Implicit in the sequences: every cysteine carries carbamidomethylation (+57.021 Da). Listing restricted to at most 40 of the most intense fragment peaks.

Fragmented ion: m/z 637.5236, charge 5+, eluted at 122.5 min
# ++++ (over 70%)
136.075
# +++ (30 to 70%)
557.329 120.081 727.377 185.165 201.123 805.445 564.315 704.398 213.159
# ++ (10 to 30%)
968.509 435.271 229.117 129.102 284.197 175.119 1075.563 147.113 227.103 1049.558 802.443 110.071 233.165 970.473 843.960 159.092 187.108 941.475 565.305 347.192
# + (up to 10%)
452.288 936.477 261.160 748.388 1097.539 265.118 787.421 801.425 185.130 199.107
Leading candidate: DLVGVGHHFLPSEPTKWNVEDVYEFIR
Est. probability: 0.90
PTMs: none; Molecular formula: C148H215N37O42; Theoretical neutral mass: 3182.5825 Da; Error: -0.3 ppm; Bonds covered: 7 of 26; Observed mass: 3182.582 Da
Assignments:
110.071,immonium H
120.081,immonium F
136.075,immonium Y
159.092,immonium W
175.119,y1
185.165,internal LV-28
199.107,internal PT
201.123,a2
213.159,internal LV
227.103,internal EP
229.117,b2
233.165,internal FL-28
261.160,internal FL
435.271,y3
564.315,y4
727.377,y5
748.388,b20(3+)
941.475,y7
1075.563,b10

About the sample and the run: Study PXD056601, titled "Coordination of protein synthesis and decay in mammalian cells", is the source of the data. The material is from Mus musculus. The study asks how changes in global protein synthesis rates alter protein degradation and dilution rates in mammalian cells. It combines live-cell imaging and modelling with label-free proteomics of mouse fibroblasts (NIH/3T3) and mouse embryonic stem cells (CGR8) treated with cycloheximide or DMSO vehicle. The proteins underwent trypsin digestion. The instrument in this experiment was Orbitrap Exploris 480; ions were fragmented by HCD.